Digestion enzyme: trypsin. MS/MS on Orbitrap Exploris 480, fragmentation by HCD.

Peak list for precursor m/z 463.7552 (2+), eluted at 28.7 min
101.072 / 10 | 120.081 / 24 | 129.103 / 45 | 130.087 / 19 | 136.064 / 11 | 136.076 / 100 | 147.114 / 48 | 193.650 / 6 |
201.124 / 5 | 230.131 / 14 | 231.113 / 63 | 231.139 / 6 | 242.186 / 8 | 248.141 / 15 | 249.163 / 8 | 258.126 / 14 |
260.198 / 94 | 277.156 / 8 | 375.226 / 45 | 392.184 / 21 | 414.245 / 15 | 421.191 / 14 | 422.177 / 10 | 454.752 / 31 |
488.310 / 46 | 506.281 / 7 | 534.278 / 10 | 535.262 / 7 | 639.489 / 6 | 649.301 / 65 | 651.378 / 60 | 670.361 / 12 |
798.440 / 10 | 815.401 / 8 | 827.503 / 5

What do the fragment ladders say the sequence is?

For the precursor at m/z 463.7552 in charge state 2+, the neutral mass is 925.496 Da.

The y series goes from the C-terminus, and its starting value is water plus a proton (19.018):
y1 147.114: +128.096 = K
y2 260.198: +113.084 = L/I
y3 375.226: +115.028 = D
y4 488.310: +113.084 = L/I
y5 651.378: +163.068 = Y
y6 798.440: +147.062 = F
Last y ion to MH+: 128.06 = Q

We match the spectrum to QFYLDLK, calculated mass 925.491 Da. Note that the steps do not separate L from I.

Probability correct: 0.99
What each peak is:
a1 101.072
immonium F 120.081
y1-H2O 129.103
y1-NH3 130.087
immonium Y 136.076
y1 147.114
y2-H2O 242.186
a2 248.141
int YL-CO 249.163
b2-H2O 258.126
y2 260.198
int YL 277.156
y3 375.226
int YLD 392.184
b3-H2O 421.191
b3-NH3 422.177
precursor-H2O^2 454.752
y4 488.310
b4-H2O 534.278
b4-NH3 535.262
b5-H2O 649.301
y5 651.378
y6 798.440